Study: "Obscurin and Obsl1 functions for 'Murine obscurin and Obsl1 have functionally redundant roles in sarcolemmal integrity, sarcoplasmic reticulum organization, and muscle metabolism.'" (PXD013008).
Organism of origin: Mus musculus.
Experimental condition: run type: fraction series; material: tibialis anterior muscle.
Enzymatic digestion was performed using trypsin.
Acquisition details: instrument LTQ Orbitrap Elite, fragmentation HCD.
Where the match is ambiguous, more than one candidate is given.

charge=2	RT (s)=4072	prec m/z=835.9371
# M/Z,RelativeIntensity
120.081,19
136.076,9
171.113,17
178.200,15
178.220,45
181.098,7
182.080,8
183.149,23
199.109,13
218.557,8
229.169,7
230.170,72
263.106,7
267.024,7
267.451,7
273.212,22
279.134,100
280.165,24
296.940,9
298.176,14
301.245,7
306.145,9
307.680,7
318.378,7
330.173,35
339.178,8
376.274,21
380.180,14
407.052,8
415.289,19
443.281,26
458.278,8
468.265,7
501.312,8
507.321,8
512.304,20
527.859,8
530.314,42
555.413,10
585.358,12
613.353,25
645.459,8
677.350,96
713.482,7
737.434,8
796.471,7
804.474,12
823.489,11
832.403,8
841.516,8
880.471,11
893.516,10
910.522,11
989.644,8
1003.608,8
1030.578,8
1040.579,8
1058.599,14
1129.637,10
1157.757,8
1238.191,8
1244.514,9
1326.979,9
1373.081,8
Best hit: [TMT6plex]-GGVSM[Oxidation]PLSFAVTPY
ID confidence: 65%
Lower-ranked matches: something else (35%)
Observed mass: 1669.860 Da
Fragment annotation: immonium F at 120.081; immonium Y at 136.076; y1 at 182.080; intact tag at 230.170; y2 at 279.134; int PLS-H2O at 280.165; int PLS at 298.176; int SFA at 306.145; y3 at 380.180; a3 at 415.289; b3 at 443.281; b4-H2O at 512.304; b4 at 530.314; b5-CH4SO at 613.353; b5 at 677.350; b7-CH4SO at 823.489; b8-CH4SO at 910.522